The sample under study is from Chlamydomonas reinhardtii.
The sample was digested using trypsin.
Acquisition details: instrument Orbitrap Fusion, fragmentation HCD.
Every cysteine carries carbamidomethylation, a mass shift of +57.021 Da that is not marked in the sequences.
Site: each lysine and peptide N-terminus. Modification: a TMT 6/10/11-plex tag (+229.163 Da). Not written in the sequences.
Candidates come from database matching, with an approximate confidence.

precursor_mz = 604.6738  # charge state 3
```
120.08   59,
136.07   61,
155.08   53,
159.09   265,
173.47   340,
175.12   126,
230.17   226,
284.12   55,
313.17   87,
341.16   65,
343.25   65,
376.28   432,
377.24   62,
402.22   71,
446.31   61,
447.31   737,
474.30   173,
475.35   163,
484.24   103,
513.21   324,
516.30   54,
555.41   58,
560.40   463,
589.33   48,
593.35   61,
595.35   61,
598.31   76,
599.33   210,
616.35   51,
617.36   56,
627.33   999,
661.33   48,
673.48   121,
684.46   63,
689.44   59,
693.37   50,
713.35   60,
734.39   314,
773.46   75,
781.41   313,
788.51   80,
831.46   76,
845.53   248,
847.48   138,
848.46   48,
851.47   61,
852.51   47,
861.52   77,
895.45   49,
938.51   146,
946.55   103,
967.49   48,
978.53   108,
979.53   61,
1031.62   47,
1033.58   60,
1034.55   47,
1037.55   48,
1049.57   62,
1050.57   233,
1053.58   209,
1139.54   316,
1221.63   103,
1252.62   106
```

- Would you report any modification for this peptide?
  Nope.

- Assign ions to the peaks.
    376.28 y1+ +K
  447.31 y2+ +A
  560.40 y3+ +L
  673.48 y4+ +L
  788.51 y5+ +D
  845.53 y6+ +G
  1031.62 y7+ +W
  593.35 y9++ +PG
  402.22 b2+ +DG
  627.33 b4+ +PQ
  781.41 b6+ +PG
  967.49 b7+ +W
  1139.54 b9+ +GD
  1252.62 b10+ +L
  155.08 internal GP
  341.16 internal PGW
  513.21 internal PGWGD
  159.09 imm. W
  230.17 cleaved tag

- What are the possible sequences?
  {"DGPQPGWGDLLAK": 0.99}